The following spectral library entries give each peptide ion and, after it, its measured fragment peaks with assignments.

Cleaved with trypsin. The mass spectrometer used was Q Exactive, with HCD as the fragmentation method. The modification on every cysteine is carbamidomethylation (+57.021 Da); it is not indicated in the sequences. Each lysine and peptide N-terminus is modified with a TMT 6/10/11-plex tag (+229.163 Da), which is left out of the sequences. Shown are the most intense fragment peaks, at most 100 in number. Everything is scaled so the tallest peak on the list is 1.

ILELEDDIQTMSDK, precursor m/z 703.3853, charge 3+
[101.0723,0.203] Q immonium|[102.0563,0.196] E immonium|
[104.0542,0.149] M immonium|[120.0823,0.165]|
[136.0769,0.186]|[173.1301,0.135]|
[183.1507,0.081]|[197.8001,0.078]|
[201.1252,0.105]|[206.5068,0.084]|
[213.0893,0.148]|[230.1727,0.472] tag ion|
[239.5983,0.078]|[282.9184,0.084]|
[304.4808,0.092]|[310.1434,0.171]|
[315.2622,0.134] a1+|[343.2574,0.282] b1+|
[364.3929,0.083]|[374.3063,0.080]|
[376.2798,0.473] y1+|[456.3438,0.312] b2+|
[491.3071,0.226] y2+|[491.9292,0.083]|
[578.3407,0.681] y3+|[585.3879,0.510] b3+|
[586.2662,0.083]|[629.3519,0.376]|
[640.3964,0.110]|[698.4719,0.365] b4+|
[709.3812,0.322] y4+|[762.9664,0.107]|
[786.4265,0.089]|[804.4193,0.182]|
[810.4268,0.219] y5+|[858.7618,0.112]|
[921.4650,0.118] y6-NH3+|[938.4886,0.182] y6+|
[951.6881,0.102]|[1057.5725,1.000] b7+
Chance of being right: 0.99

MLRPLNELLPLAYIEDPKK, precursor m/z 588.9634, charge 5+
[115.9555,0.037]|[132.6084,0.038]|
[134.6583,0.038]|[136.0773,0.370] Y immonium|
[161.8879,0.038]|[183.1507,0.119] int PL-CO|
[183.5430,0.035]|[211.1457,0.048] int PL|
[230.1727,0.166] tag ion|[235.1111,0.043] int AY|
[235.2300,0.044]|[245.1330,0.035]|
[249.1625,0.073]|[281.2137,0.035]|
[282.1837,0.063] int PLA|[301.7118,0.038]|
[376.2793,0.160] y1+|[392.6432,0.039]|
[415.2989,0.073]|[415.7732,0.070]|
[415.8011,1.000] y3++|[452.8718,0.049]|
[456.2406,0.052]|[463.3142,0.051]|
[469.9520,0.043]|[473.3152,0.071] y4++|
[520.3344,0.152]|[528.3201,0.128]|
[537.3324,0.055]|[537.8375,0.238] y5++|
[542.3199,0.317] b7++|[577.2297,0.040]|
[594.3793,0.147] y6++|[598.8620,0.290] b8++|
[620.4083,0.051]|[627.3386,0.093]|
[641.4071,0.070]|[655.4030,0.524] b9++|
[672.4656,0.053]|[675.4757,0.055]|
[675.9119,0.125] y7++|[683.4942,0.040]|
[699.1040,0.046]|[704.4297,0.053]|
[711.4301,0.193] y8++|[713.4352,0.046]|
[740.4252,0.068]|[760.4739,0.119] b11++|
[763.0339,0.055]|[795.9880,0.130] b12++|
[870.9568,0.042]|[875.8790,0.041]|
[878.0329,0.047]|[880.6817,0.044]|
[1067.6089,0.052]|[1196.7087,0.044] b8+|
[1281.8082,0.058]|[1551.4689,0.044]|
[1934.7002,0.048]
Chance of being right: 0.99

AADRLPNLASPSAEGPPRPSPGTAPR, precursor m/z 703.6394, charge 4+
[102.0564,0.089] E immonium|[110.0727,0.181]|
[112.0886,0.176] R-NH3 immonium|[113.2378,0.076]|
[115.0880,0.205]|[135.9051,0.062]|
[136.0773,0.099]|[139.4268,0.069]|
[140.0833,0.090]|[143.0827,0.089]|
[143.9011,0.075]|[144.5048,0.067]|
[155.0831,0.206] int GP|[158.0942,0.110] y1-NH3+|
[167.0833,0.145] int SP-H2O|[171.0783,0.147]|
[173.0937,0.074] int TA|[175.1208,0.333] y1+|
[185.0943,0.135] int SP|[212.1052,0.267] int PN|
[230.1728,0.517] tag ion|[248.1830,0.317]|
[255.1478,0.505] y2-NH3+|[256.1317,0.088] int ASP|
[266.1524,0.086]|[272.1744,0.307] y2+|
[273.2151,0.089] a1+|[279.3440,0.076]|
[298.5509,0.082]|[301.6847,0.083]|
[322.1925,0.248] b4++|[334.1901,0.116]|
[360.3762,0.086]|[376.2785,0.261]|
[484.2859,0.087] b7++|[487.2766,0.202] b3+|
[495.2851,0.071]|[526.8277,0.090]|
[540.8289,0.129] b8++|[547.0671,0.077]|
[558.3068,0.128] y11-NH3++|[566.8234,0.118] y11++|
[570.3513,0.132]|[576.3450,0.173] b9++|
[595.2869,0.069]|[595.3315,1.000] y12++|
[597.1733,0.091]|[598.3349,0.165] y6+|
[605.8695,0.090]|[619.3571,0.105]|
[619.8605,0.311] b10++|[626.3537,0.291] b4-NH3+|
[643.4042,0.306]|[668.3873,0.145] b11++|
[677.3769,0.165] b18+++|[694.8831,0.126]|
[695.3740,0.130] y14++|[696.3889,0.131]|
[699.3849,0.128] p-NH3++++|[711.9043,0.205] b12++|
[733.4230,0.162]|[739.4394,0.382] b5-NH3+|
[747.4214,0.194] b13++|[762.4514,0.094]|
[782.4240,0.556] y8+|[787.4175,0.170] y16++|
[787.9139,0.302] y16++ M+1|[797.9467,0.210]|
[809.1069,0.165]|[811.9466,0.420] b14++|
[814.7816,0.165]|[818.1116,0.095]|
[824.1119,0.147]|[830.9299,0.418] y17++|
[838.1238,0.106]|[838.7917,0.102]|
[840.4548,0.227] b15++|[840.9551,0.314] b15++ M+1|
[847.4566,0.213] b24+++|[861.4638,0.136]|
[866.4490,0.292] y18++|[879.4740,0.120]|
[885.4719,0.339]|[901.9818,0.090]|
[923.3812,0.095]|[923.4868,0.101]|
[1018.5481,0.213] y10-NH3+|[1028.5380,0.268] y21++|
[1172.6323,0.104] y12-NH3+|[1180.1321,0.082]|
[1192.6022,0.105]|[1204.5354,0.089]|
[1238.7059,0.111] b10+|[1784.3182,0.094]|
[1811.5438,0.107]|[2659.1653,0.110]|
[2834.0137,0.094]
Chance of being right: 0.99

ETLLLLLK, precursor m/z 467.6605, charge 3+
[199.1829,0.144]|[230.1724,0.304] tag ion|
[234.9396,0.107]|[248.1542,0.100]|
[270.6346,0.123]|[376.2793,0.734] y1+|
[460.2637,0.300] b2+|[480.2020,0.123]|
[489.3650,0.776] y2+|[542.3047,0.116]|
[545.3556,0.293] a3+|[555.3351,0.167] b3-H2O+|
[556.1821,0.141]|[573.3497,0.850] b3+|
[602.4495,0.315] y3+|[618.3383,0.105]|
[653.3396,0.113]|[686.4357,1.000] b4+|
[743.3148,0.142]|[762.9590,0.141]|
[799.5237,0.254] b5+|[827.4962,0.151]|
[1041.7037,0.123]|[1041.8199,0.127]|
[1163.7360,0.135]|[1203.1304,0.140]|
[1214.8539,0.125]
Chance of being right: 0.95